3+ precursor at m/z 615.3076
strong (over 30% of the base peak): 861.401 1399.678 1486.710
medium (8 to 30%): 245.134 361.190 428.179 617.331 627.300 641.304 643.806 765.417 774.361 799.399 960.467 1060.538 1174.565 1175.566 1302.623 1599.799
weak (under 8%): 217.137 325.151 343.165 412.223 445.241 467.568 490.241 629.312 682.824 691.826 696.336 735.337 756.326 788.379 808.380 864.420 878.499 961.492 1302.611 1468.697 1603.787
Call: LMLSPQDVVSFHEWR (0.99)
PTMs: none
Formula: C84H126N22O23S
Calculated monoisotopic mass: 1842.9087 Da
Precursor mass error: -4.2 ppm
Intensity explained: 67%
Observed mass: 1842.901 Da
Residues the ladder does not order: L1-M2, D7-V8, E13-R15
Annotation:
  217.14 a2
  245.13 b2
  428.18 int SPQD
  490.24 y3
  627.30 y4
  691.83 y11-NH3²⁺
  774.36 y5
  861.40 y6
  960.47 y7
  1174.57 y9
  1175.57 y9 iso1
  1302.62 y10
  1399.68 y11
  1468.70 y12-H2O
  1486.71 y12
  1599.80 y13

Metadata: The sample is from Adineta vaga. Sample details: material: whole animal soluble protein extract. Protein cleavage by trypsin. Recorded on timsTOF Pro.